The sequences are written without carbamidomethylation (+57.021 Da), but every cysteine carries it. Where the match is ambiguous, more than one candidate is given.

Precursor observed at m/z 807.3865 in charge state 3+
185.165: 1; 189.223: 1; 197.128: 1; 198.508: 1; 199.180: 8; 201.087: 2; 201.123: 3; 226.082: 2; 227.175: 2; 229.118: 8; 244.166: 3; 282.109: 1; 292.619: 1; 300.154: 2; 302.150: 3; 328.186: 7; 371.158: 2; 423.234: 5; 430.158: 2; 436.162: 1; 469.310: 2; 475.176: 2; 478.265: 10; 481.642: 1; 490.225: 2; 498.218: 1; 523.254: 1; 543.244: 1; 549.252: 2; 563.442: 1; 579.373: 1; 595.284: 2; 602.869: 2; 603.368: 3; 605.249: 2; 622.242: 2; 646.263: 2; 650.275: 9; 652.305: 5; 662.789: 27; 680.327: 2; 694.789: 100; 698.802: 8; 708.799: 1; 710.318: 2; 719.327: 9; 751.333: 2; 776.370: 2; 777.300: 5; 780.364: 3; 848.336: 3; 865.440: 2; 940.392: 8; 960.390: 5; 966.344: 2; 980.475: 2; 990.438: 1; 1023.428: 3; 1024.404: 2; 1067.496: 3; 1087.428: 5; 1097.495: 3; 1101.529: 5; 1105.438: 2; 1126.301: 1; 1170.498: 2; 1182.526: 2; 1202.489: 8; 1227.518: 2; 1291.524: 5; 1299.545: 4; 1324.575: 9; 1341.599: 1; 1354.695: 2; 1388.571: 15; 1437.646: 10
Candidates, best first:
  IDVLDAENLPSADSN[Deamidated]GKSDPYAK	probable
Molecular formula: C103H162N26O41 | Calculated mass: 2419.1391 Da | Error: -0.6 ppm | Bonds covered: 10 of 22 | Protein: Putative lipid-binding protein (CTHT_0056130, G0SC68) | Position in protein: 1099-1121 | Species: Chaetomium thermophilum | Precursor neutral mass: 2419.138 Da | Order not shown by the fragments: I1-D2, D5-L9, P10-A12, G16-K17, S18-D19, P20-K23
Ion assignments: 201.123 (a2), 229.118 (b2), 328.186 (b3), 478.265 (y4), 680.327 (y6), 710.318 (y14-18^2), 719.327 (y14^2), 865.440 (y8), 980.475 (y9), 990.438 (y19^2), 1067.496 (y10), 1182.526 (y11), 1437.646 (y14)

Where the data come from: Organism: Thermochaetoides thermophila. Enzyme used for proteolysis: trypsin. Instrument = Orbitrap Fusion Lumos; fragmentation = HCD.